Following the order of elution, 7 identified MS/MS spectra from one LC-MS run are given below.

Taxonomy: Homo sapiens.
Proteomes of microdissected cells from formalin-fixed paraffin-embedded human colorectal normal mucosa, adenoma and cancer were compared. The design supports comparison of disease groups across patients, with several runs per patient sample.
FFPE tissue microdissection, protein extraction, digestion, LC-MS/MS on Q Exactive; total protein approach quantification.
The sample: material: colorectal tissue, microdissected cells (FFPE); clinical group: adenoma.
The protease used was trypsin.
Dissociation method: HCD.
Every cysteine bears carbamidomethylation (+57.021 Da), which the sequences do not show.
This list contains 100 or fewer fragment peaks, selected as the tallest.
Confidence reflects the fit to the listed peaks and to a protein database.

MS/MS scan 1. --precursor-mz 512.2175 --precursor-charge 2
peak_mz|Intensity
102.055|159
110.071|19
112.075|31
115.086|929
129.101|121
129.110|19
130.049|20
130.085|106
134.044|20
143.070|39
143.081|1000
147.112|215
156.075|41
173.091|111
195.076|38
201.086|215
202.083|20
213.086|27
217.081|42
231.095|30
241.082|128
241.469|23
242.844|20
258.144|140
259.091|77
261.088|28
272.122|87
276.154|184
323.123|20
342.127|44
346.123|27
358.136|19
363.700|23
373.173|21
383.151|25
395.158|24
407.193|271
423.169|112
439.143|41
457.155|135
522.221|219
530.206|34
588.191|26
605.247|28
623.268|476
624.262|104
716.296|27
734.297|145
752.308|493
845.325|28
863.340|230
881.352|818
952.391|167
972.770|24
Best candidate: AAEETN(deam)MEK, probability 99%
Modified residues: deamidation on N6
Cleavages seen: 8 of 8
Precursor neutral mass: 1022.420 Da
Assigned peaks: 102.055 [Imm-E] | 115.086 [a2] | 129.101 [y1-18] | 130.085 [y1-17] | 143.081 [b2] | 147.112 [y1] | 173.091 [internal AE-28] | 201.086 [internal AE] | 213.086 [internal ET-18] | 217.081 [internal TN(deam)] | 231.095 [internal ET] | 241.082 [internal EE-18] | 258.144 [y2-18] | 259.091 [internal EE] | 261.088 [internal ME] | 272.122 [b3] | 276.154 [y2] | 346.123 [internal ETN(deam)] | 383.151 [b4-18] | 407.193 [y3] | 522.221 [y4] | 623.268 [y5] | 734.297 [y6-18] | 752.308 [y6] | 863.340 [y7-18] | 881.352 [y7] | 952.391 [y8]

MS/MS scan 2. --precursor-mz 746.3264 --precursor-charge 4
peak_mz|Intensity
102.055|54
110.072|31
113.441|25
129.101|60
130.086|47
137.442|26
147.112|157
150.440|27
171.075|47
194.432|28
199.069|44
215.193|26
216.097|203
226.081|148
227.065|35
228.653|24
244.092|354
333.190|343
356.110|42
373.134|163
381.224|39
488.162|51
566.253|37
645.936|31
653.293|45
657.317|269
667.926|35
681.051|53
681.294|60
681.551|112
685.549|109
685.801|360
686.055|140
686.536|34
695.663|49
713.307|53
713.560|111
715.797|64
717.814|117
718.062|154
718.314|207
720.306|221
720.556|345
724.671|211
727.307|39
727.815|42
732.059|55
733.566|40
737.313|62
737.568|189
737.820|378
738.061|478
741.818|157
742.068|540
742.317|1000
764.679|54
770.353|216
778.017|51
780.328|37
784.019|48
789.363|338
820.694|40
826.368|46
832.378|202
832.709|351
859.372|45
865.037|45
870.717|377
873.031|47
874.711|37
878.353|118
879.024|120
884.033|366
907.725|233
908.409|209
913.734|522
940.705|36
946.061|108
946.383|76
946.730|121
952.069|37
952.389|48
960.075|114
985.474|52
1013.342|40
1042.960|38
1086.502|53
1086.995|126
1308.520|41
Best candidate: NEEDEGHSN(deam)SSPRHSEAATAQREEWK, probability 85%
Modified residues: deamidation on N9
Cleavages seen: 11 of 25
Precursor neutral mass: 2981.276 Da
Assigned peaks: 102.055 [Imm-E] | 110.072 [Imm-H] | 129.101 [y1-18] | 130.086 [y1-17] | 147.112 [y1] | 216.097 [a2] | 226.081 [b2-18] | 227.065 [b2-17] | 244.092 [b2] | 333.190 [y2] | 356.110 [b3-17] | 373.134 [b3] | 488.162 [b4] | 653.293 [y23^4+] | 657.317 [y17^3+] | 685.549 [y24^4+] | 695.663 [y18^3+] | 717.814 [y25^4+] | 718.062 [y25^4+ isotope] | 718.314 [y25^4+ 2nd isotope] | 724.671 [y19^3+] | 741.818 [p-18^4+] | 742.068 [p-17^4+] | 742.317 [p-17^4+ isotope] | 770.353 [y20^3+] | 789.363 [y21^3+] | 832.378 [y22^3+] | 832.709 [y22^3+ isotope] | 870.717 [y23^3+] | 884.033 [b24^3+] | 913.734 [y24^3+] | 946.061 [b25^3+] | 985.474 [y17^2+] | 1013.342 [b9] | 1086.502 [y19^2+] | 1086.995 [y19^2+ isotope]

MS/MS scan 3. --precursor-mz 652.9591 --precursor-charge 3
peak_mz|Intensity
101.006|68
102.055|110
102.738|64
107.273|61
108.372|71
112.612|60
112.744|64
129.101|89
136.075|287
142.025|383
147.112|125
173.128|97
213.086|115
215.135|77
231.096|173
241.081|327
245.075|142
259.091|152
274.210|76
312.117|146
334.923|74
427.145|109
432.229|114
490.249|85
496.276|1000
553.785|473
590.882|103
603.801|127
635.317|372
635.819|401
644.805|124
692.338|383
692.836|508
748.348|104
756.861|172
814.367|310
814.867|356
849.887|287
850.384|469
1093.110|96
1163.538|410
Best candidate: EEADENYN(deam)SVNTRMRK, probability 90%; alternatively EEADENYNSVN(deam)TRMRK, probability 5%
Modified residues: deamidation on N8
Cleavages seen: 8 of 15
Precursor neutral mass: 1955.855 Da
Assigned peaks (top candidate): 102.055 [a1] | 129.101 [y1-18] | 136.075 [Imm-Y] | 147.112 [y1] | 231.096 [a2] | 241.081 [b2-18] | 245.075 [internal DE] | 259.091 [b2] | 312.117 [b3-18] | 427.145 [b4-18] | 496.276 [y8^2+] | 553.785 [y9^2+] | 635.317 [y10^2+] | 635.819 [y10^2+ isotope] | 692.338 [y11^2+] | 692.836 [y11^2+ isotope] | 748.348 [y12-17^2+] | 756.861 [y12^2+] | 814.367 [y13^2+] | 814.867 [y13^2+ isotope] | 849.887 [y14^2+] | 850.384 [y14^2+ isotope]

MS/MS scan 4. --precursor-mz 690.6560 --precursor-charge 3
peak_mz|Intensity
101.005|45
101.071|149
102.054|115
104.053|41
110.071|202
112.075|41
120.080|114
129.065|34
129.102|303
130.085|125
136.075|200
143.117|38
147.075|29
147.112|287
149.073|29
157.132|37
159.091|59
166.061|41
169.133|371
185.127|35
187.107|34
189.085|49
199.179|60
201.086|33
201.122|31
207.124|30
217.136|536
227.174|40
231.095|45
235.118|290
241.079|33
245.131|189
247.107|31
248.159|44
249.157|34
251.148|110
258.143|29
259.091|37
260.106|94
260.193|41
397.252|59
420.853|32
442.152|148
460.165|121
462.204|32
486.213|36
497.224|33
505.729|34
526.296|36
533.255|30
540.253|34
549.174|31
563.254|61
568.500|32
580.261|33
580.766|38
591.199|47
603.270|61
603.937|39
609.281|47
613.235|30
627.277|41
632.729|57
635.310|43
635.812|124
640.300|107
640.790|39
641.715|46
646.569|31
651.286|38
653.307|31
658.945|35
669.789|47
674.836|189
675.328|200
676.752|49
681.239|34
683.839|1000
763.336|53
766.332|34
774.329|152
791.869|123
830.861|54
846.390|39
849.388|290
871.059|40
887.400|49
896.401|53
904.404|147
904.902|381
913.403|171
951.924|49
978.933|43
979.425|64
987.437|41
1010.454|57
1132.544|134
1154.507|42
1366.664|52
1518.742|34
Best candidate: IMQN(deam)TDPHSQEYVEHLK, probability 98%
Modified residues: deamidation on N4
Cleavages seen: 11 of 16
Precursor neutral mass: 2068.946 Da
Assigned peaks: 101.071 [Imm-Q] | 102.054 [Imm-E] | 104.053 [Imm-M] | 110.071 [Imm-H] | 129.102 [y1-18] | 130.085 [y1-17] | 136.075 [Imm-Y] | 147.112 [y1] | 207.124 [internal PH-28] | 217.136 [a2] | 235.118 [internal PH] | 245.131 [b2] | 251.148 [internal HL] | 260.106 [internal MQ] | 260.193 [y2] | 397.252 [y3] | 460.165 [internal QN(deam)TD] | 526.296 [y4] | 609.281 [y15^3+] | 635.310 [y10^2+] | 674.836 [y11-18^2+] | 675.328 [y11-17^2+] | 683.839 [y11^2+] | 791.869 [y13^2+] | 849.388 [y14^2+] | 904.404 [y15-18^2+] | 904.902 [y15-17^2+] | 913.403 [y15^2+] | 978.933 [y16^2+] | 1132.544 [y9] | 1366.664 [y11]

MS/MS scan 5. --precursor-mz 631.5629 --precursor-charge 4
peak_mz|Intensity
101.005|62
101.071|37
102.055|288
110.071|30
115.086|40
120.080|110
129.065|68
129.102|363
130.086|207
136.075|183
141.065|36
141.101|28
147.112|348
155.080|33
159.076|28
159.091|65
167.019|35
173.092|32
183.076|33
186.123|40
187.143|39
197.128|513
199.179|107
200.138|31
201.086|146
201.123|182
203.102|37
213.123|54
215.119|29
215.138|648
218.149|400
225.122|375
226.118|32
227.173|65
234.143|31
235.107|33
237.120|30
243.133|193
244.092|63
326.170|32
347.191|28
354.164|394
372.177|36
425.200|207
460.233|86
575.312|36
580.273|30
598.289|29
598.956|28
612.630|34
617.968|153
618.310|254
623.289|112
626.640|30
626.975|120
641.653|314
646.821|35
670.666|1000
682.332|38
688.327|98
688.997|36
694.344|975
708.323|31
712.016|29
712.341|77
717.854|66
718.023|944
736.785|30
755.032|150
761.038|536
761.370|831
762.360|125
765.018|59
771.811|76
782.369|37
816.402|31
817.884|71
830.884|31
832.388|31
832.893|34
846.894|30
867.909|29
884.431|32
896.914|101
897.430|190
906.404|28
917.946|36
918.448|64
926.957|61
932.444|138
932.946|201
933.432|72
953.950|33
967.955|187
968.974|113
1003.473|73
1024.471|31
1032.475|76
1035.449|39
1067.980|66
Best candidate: ELEAASAPEERTRLHDELEEAK, probability 90%
Modified residues: none
Cleavages seen: 9 of 21
Precursor neutral mass: 2522.222 Da
Assigned peaks: 102.055 [a1] | 110.071 [Imm-H] | 129.102 [y1-18] | 130.086 [y1-17] | 141.065 [internal AS-18] | 147.112 [y1] | 159.076 [internal AS] | 173.092 [internal EA-28] | 183.076 [internal EA-18] | 200.138 [y2-18] | 201.086 [internal EA] | 201.123 [y2-17] | 215.138 [a2] | 218.149 [y2] | 225.122 [b2-18] | 243.133 [b2] | 347.191 [y3] | 354.164 [b3-18] | 372.177 [b3] | 425.200 [b4-18] | 641.653 [y16^3+] | 670.666 [y17^3+] | 694.344 [y18^3+] | 712.341 [b13-17^2+] | 718.023 [y19^3+] | 761.038 [y20^3+] | 761.370 [y20^3+ isotope] | 917.946 [y15-17^2+] | 918.448 [y15-17^2+ isotope] | 967.955 [b17^2+]

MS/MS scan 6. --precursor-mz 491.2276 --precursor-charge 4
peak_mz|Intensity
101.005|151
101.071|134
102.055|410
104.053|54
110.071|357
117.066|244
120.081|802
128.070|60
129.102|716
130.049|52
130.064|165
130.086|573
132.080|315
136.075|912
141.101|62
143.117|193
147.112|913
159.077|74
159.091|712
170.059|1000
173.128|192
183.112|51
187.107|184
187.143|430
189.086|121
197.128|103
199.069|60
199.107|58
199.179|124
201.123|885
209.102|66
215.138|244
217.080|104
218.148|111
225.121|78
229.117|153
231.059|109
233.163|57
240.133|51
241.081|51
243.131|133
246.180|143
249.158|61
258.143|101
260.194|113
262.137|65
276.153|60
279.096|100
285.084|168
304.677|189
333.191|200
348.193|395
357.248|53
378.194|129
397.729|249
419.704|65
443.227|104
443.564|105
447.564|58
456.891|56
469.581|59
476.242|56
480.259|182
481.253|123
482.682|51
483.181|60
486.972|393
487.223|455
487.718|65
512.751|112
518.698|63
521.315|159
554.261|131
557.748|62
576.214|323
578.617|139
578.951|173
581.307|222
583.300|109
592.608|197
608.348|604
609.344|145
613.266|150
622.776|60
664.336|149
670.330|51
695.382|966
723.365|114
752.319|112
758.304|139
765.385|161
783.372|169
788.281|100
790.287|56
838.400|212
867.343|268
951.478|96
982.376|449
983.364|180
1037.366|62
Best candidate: WN(deam)TRESYDDVSSFRAK, probability 99%
Modified residues: deamidation on N2
Cleavages seen: 9 of 15
Precursor neutral mass: 1960.881 Da
Assigned peaks: 102.055 [Imm-E] | 120.081 [Imm-F] | 129.102 [y1-18] | 130.086 [y1-17] | 136.075 [Imm-Y] | 147.112 [y1] | 159.091 [Imm-W] | 187.107 [internal VS] | 189.086 [internal N(deam)T-28] | 199.069 [internal N(deam)T-18] | 201.123 [y2-17] | 217.080 [internal N(deam)T] | 218.148 [y2] | 231.059 [internal DD] | 279.096 [internal YD] | 285.084 [b2-17] | 304.677 [y5^2+] | 348.193 [y6^2+] | 397.729 [y7^2+] | 486.972 [p-17^4+] | 487.223 [p-17^4+ isotope] | 512.751 [y9^2+] | 518.698 [b8-17^2+] | 521.315 [y4] | 554.261 [y14^3+] | 576.214 [b9-17^2+] | 592.608 [y15^3+] | 608.348 [y5] | 695.382 [y6] | 758.304 [b6-17]

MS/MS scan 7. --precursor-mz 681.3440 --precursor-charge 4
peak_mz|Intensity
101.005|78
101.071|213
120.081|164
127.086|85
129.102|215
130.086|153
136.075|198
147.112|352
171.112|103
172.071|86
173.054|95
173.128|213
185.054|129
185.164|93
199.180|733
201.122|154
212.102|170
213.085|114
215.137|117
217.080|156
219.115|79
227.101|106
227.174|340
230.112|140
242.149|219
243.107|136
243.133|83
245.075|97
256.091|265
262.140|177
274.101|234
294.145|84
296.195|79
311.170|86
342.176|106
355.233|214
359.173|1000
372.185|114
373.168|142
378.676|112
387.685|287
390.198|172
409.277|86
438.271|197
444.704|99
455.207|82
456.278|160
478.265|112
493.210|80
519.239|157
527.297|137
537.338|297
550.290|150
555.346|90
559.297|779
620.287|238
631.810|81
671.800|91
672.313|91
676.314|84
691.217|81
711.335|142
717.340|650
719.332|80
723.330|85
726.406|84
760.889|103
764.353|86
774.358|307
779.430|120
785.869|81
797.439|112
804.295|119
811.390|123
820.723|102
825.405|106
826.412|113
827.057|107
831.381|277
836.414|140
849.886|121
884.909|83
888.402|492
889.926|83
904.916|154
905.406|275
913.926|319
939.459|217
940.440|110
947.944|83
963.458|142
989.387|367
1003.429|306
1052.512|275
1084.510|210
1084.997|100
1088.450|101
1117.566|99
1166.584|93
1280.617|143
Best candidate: IIQTVGGGAVQERAPELDGGGPTEQDK, probability 99%
Modified residues: none
Cleavages seen: 18 of 26
Precursor neutral mass: 2721.347 Da
Assigned peaks: 101.071 [Imm-Q] | 129.102 [y1-18] | 130.086 [y1-17] | 147.112 [y1] | 171.112 [internal AV] | 172.071 [internal GGG] | 173.054 [internal DG] | 173.128 [internal TV-28] | 199.180 [a2] | 201.122 [internal TV] | 212.102 [internal GGP] | 215.137 [internal EL-28] | 227.101 [internal PE] | 227.174 [b2] | 230.112 [internal QT] | 242.149 [internal IQ] | 243.107 [internal GGGA] | 243.133 [internal EL] | 262.140 [y2] | 355.233 [b3] | 359.173 [y6^2+] | 372.185 [y3-18] | 373.168 [y3-17] | 378.676 [y7-18^2+] | 387.685 [y7^2+] | 390.198 [y3] | 438.271 [b4-18] | 444.704 [y9^2+] | 456.278 [b4] | 493.210 [y10-18^2+] | 519.239 [y4] | 537.338 [b5-18] | 555.346 [b5] | 620.287 [y5] | 671.800 [y13^2+] | 717.340 [y6] | 726.406 [b8] | 774.358 [y7] | 779.430 [b9-18] | 831.381 [y8] | 888.402 [y9] | 904.916 [y17-18^2+] | 905.406 [y17-17^2+] | 913.926 [y17^2+] | 963.458 [y18^2+] | 1003.429 [y10] | 1084.510 [y22^2+]